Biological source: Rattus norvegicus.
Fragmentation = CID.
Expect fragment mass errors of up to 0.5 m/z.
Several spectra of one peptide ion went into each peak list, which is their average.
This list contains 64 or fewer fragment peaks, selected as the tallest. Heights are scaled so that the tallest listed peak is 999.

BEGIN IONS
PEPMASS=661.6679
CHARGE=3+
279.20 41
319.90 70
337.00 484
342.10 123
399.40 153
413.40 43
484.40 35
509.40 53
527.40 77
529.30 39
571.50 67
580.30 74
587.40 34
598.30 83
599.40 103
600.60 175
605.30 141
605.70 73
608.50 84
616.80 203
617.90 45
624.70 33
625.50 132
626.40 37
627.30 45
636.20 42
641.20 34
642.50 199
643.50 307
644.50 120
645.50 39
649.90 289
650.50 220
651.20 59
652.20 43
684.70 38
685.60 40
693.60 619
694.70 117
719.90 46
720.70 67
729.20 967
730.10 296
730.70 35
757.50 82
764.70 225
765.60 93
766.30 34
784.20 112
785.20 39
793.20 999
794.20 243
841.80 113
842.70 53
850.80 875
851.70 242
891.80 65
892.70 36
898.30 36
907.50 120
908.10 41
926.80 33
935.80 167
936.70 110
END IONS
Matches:
1. LGLDGAASVNTNLDASATHR | 0.99
Molecular formula: C81H135N27O31 | Theoretical neutral mass: 1981.9817 Da | Order taken from the database: G2-L3, N10-L13, T18-R20
Annotation: 413.40 y3 | 484.40 y4 | 571.50 y5 | 642.50 y6 | 757.50 y7 | 600.60 y11 2+ | 649.90 y12 2+ | 693.60 y13 2+ | 729.20 y14 2+ | 764.70 y15 2+ | 793.20 y16 2+ | 850.80 y17 2+ | 935.80 y19 2+ | 399.40 b4 | 527.40 b6 | 598.30 b7 | 685.60 b8 | 625.50 y6-NH3 | 509.40 b6-H2O | 605.30 y18 3+ or b13-H2O 2+ | 626.40 y6-NH3 M+1